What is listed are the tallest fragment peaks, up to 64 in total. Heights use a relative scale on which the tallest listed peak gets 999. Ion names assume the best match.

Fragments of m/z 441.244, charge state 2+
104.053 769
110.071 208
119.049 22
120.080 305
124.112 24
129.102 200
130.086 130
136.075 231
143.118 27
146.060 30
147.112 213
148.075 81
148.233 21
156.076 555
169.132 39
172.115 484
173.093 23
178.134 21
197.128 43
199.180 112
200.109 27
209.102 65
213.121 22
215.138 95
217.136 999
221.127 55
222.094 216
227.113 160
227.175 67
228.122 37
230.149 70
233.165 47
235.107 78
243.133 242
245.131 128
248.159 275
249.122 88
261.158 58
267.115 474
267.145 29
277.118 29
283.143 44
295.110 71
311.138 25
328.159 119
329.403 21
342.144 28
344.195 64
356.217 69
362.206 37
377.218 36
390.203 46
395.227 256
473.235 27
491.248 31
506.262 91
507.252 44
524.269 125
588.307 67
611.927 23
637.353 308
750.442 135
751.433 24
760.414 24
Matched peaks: imm(M) (104.053), imm(F) (120.080), y1-H2O (129.102), y1-NH3 (130.086), y1 (147.112), int(LI-CO) (199.180), int(IE-CO) (215.138), a2 (217.136), int(FT-CO) (221.127), int(LI) (227.175), y2-H2O (230.149), int(IE) (243.133), b2 (245.131), y2 (248.159), int(FT) (249.122), int(EF) (277.118), int(LIE) (356.217), y3-H2O (377.218), int(IEF) (390.203), y3 (395.227), int(IEFT) (491.248), y4-H2O (506.262), y4 (524.269), y5 (637.353), y6 (750.442)
Proposed sequence: MLIEFTK
Assignment confidence: 0.90
Competing matches: MLLEFTK, 0.05
The I/L forms fit the peaks equally well.
Formula: C41H68N8O11S
Cleavages seen: 6 of 6
Neutral mass: 880.473 Da

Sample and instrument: The digest was prepared with trypsin. Precursors were fragmented using HCD; instrument: Q Exactive.